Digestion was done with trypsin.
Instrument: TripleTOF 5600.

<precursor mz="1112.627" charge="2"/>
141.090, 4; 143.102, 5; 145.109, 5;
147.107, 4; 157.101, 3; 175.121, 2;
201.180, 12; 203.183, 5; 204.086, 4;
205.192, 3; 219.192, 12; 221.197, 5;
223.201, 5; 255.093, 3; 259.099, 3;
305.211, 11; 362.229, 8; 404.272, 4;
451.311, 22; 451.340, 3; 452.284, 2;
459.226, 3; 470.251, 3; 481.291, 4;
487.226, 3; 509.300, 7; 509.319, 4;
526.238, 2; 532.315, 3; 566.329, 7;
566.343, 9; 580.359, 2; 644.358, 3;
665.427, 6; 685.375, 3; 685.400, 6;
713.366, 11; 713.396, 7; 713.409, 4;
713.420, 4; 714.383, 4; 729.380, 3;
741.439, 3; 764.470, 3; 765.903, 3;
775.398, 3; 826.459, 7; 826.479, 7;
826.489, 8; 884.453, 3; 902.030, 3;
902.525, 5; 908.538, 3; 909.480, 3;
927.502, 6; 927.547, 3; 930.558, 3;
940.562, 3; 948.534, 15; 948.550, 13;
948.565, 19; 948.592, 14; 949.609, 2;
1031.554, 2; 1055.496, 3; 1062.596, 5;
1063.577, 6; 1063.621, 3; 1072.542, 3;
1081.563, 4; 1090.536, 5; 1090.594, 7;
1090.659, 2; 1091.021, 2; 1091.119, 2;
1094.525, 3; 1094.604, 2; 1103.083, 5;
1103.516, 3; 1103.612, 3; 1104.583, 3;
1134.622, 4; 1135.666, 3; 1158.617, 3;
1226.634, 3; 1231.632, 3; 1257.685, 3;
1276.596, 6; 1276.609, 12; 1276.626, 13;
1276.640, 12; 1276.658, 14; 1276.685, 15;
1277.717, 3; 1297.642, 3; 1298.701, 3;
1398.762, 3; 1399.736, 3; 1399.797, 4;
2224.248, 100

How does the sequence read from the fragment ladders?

The precursor sits at m/z 1112.627 with charge 2+, so the neutral mass is 2223.239 Da.

y ions in order from the C-terminus, measured from water plus a proton (19.018):
y1 451.311: +432.293 = K(+304.21)
y2 566.343: +115.032 = D
y4 764.470: +198.127 = tentatively V + V
y6 948.565: +184.095 = perhaps P + S (order unknown)
y7 1063.577: +115.012 = D
y8 1134.622: +71.045 = A
Subtracting the last y ion from MH+: 1089.62 = a gap of unknown composition

b series, N-terminal end first, starting from the mass of a proton (1.007):
b1 362.229: +361.222 = G with the terminal +304.21
b2 509.300: +147.071 = F
b3 566.329: +57.029 = G
b4 713.396: +147.067 = F
b5 826.479: +113.083 = L/I
b7 1090.594: +264.115 = perhaps T + Y (order unknown)
b? 1276.658: +186.064 = perhaps W, or A + D, or E + G (order unknown)

From these steps alone: (itraq8)-GFGFL[gap 264.115]AD[gap 184.095][gap 198.127]DK(itraq8). Read L as L or I.

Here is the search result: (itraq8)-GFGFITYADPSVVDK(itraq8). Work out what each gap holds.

264.115 Da is TY, whose residues add up to 264.111.
184.095 Da is PS, whose residues add up to 184.085.
198.127 Da is VV, whose residues add up to 198.137.
Its calculated mass is 2223.204 Da, and the precursor gives 2223.239.

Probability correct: 99%
Marked peaks: 451.311 is y1 | 948.565 is y6 | 1276.658 is b9 | 305.211 is whole tag | 566.343 is y2 | 362.229 is b1 | 826.479 is b5 | 713.396 is b4 | 509.300 is b2 | 566.329 is b3 | 1090.594 is b7 | 685.400 is a4 | 1063.577 is y7 | 1062.596 is a7 | 1134.622 is y8 | 1103.612 is precursor-18^2 | 1398.762 is y10 | 764.470 is y4 | 930.558 is y6-18